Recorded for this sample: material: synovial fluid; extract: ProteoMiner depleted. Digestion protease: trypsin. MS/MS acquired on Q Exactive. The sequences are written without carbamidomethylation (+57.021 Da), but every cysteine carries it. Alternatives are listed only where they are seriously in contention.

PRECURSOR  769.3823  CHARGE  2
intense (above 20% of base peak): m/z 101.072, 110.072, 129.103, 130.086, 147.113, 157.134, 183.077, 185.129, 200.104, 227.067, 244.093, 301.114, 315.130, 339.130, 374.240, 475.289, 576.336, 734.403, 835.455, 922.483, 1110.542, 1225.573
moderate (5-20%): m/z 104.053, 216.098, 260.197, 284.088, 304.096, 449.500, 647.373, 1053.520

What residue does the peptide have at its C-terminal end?
Lysine (K)

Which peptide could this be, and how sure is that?
IAQDGMSTSATTNLK
Reliability: secure, 99%

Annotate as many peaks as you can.
  147.11 y1
  260.20 y2
  374.24 y3
  475.29 y4
  576.34 y5
  647.37 y6
  734.40 y7
  835.46 y8
  922.48 y9
  1053.52 y10
  1110.54 y11
  1225.57 y12
  185.13 b2
  129.10 y1-H2O
  130.09 y1-NH3
  157.13 a2
  200.10 int AQ
  216.10 int TN
  244.09 int QD
  301.11 int QDG
  304.10 int DGM
  315.13 int AQD
  101.07 Q immonium
  104.05 M immonium

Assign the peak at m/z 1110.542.
m/z 1110.542 corresponds to y11, i.e. the last 11 residues (GMSTSATTNLK), charge 1+.

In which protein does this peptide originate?
Apolipoprotein B (APOB, A0A3Q2HRX3), residues 1641 to 1655.

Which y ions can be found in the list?
y1, y2, y3, y4, y5, y6, y7, y8, y9, y10, y11 and y12.

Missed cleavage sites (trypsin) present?
There are none.